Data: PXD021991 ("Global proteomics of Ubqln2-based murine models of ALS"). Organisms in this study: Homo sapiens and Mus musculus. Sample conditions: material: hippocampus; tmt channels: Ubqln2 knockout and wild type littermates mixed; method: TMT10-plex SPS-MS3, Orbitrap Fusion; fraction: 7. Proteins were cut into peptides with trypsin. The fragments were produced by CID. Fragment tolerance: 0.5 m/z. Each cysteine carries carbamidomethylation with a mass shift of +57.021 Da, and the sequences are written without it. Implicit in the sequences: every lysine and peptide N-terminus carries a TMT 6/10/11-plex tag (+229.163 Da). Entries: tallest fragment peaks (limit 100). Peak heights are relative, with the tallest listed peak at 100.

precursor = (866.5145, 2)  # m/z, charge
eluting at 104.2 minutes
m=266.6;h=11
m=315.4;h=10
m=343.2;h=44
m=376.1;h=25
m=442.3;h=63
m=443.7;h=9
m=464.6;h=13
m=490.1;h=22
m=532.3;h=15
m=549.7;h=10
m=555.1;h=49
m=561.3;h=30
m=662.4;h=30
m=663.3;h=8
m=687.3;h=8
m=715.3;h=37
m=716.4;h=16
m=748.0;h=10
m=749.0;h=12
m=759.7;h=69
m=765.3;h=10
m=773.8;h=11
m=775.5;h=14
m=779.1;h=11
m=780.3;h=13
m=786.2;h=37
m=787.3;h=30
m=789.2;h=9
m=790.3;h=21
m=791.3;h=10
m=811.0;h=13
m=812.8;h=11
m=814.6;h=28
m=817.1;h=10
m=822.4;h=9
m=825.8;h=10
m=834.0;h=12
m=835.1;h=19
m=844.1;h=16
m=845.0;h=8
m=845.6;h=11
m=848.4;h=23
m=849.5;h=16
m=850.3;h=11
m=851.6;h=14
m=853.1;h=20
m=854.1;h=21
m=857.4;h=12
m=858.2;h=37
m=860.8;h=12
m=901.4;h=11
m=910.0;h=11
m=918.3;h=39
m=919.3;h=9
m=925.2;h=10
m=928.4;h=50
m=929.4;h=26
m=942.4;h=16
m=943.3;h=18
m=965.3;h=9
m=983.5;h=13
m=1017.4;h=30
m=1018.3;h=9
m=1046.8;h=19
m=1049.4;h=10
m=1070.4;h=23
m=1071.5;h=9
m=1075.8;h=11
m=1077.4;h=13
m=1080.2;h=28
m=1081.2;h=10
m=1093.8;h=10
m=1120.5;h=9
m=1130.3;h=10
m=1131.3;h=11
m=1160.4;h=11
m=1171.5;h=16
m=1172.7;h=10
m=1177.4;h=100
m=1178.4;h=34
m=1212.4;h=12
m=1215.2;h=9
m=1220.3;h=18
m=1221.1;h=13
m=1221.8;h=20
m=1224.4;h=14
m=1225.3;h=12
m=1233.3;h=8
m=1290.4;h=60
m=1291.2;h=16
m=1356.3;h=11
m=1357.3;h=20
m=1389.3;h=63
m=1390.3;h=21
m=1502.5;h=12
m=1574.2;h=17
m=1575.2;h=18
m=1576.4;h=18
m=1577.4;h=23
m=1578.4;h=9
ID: IVICVQQTANK (very high)
Formula: C70[13C]8H136N18[15N]2O21S
Mass error: +1.5 ppm
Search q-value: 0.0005
Precursor neutral mass: 1731.014 Da
Peak labels: 343.2 b1+, 376.1 y1+, 442.3 b2+, 490.1 y2+, 555.1 b3+, 561.3 y3+, 662.4 y4+, 663.3 y4+ 13C, 687.3 a4+, 715.3 b4+, 716.4 b4+ 13C, 790.3 y5+, 791.3 y5+ 13C, 857.4 precursor-H2O++, 858.2 precursor-NH3++, 918.3 y6+, 919.3 y6+ 13C, 942.4 b6+, 1017.4 y7+, 1018.3 y7+ 13C, 1070.4 b7+, 1071.5 b7+ 13C, 1160.4 y8-NH3+, 1171.5 b8+, 1172.7 b8+ 13C, 1177.4 y8+, 1178.4 y8+ 13C, 1290.4 y9+, 1291.2 y9+ 13C, 1389.3 y10+, 1390.3 y10+ 13C